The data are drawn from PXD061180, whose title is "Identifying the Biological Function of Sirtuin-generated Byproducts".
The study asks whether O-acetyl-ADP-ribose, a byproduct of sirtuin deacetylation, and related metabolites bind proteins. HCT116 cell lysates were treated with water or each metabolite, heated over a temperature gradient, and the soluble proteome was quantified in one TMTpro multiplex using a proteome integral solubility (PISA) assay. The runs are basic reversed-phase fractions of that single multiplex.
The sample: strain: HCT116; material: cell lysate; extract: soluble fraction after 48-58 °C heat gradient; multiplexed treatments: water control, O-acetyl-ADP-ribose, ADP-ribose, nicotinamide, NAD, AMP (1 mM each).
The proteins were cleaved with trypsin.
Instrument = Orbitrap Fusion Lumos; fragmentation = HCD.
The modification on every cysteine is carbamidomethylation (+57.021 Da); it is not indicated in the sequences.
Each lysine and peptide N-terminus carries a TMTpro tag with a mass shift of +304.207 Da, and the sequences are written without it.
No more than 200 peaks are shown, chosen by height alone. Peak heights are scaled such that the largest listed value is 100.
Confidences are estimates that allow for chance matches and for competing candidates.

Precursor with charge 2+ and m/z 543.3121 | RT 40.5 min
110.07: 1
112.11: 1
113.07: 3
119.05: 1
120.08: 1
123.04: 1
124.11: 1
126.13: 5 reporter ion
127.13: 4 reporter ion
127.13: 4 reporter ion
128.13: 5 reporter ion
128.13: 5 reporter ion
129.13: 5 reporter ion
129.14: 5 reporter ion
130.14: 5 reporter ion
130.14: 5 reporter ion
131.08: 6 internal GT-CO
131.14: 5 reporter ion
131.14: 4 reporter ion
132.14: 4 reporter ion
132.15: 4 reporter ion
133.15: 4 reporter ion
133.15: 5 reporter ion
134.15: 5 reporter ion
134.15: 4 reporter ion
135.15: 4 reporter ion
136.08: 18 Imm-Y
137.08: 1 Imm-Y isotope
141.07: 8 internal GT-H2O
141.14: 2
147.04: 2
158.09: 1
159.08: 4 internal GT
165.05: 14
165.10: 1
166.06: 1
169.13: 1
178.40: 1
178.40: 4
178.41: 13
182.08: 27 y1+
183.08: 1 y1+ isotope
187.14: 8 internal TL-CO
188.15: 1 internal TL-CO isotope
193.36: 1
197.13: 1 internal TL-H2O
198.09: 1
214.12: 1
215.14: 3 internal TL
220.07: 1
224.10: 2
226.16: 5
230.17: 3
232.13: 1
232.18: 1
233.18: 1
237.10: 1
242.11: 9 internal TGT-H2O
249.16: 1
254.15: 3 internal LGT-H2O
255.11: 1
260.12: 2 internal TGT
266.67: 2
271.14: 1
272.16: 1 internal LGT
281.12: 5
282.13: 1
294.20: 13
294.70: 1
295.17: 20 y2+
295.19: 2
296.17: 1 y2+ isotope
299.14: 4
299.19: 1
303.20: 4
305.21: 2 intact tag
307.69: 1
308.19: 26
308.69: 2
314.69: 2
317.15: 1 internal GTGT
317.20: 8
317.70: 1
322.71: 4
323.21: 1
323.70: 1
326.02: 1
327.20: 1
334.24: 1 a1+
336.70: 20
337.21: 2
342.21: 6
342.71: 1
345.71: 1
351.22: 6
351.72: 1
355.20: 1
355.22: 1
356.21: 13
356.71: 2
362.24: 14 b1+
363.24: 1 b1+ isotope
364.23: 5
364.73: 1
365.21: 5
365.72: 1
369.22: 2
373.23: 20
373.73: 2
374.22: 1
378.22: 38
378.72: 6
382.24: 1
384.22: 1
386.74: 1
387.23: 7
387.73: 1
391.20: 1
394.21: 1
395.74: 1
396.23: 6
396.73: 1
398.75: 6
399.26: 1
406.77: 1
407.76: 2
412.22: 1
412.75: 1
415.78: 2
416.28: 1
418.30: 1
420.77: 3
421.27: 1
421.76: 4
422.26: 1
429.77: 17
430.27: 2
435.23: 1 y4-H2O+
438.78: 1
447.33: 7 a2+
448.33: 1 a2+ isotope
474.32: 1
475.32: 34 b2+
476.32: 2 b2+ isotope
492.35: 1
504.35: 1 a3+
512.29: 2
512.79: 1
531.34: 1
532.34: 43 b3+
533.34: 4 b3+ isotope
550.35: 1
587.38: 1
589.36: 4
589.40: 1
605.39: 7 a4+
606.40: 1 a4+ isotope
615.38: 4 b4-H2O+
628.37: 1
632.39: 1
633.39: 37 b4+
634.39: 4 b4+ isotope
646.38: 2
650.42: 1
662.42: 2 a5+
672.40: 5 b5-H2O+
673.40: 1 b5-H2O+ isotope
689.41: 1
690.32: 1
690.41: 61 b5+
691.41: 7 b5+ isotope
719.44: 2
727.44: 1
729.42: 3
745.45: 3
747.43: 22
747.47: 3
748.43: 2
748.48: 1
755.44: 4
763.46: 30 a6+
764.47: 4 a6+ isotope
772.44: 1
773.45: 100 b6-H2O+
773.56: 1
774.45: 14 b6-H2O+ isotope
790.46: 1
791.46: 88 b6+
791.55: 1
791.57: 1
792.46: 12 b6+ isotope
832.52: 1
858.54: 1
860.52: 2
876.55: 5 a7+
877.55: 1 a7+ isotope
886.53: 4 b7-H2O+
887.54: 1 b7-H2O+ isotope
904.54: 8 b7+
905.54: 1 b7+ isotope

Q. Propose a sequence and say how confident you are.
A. GLGTGTLY
Confidence in the match: almost certain

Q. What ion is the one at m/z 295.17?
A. The m/z 295.17 peak is y2+, meaning the last 2 residues (LY), charge 1+.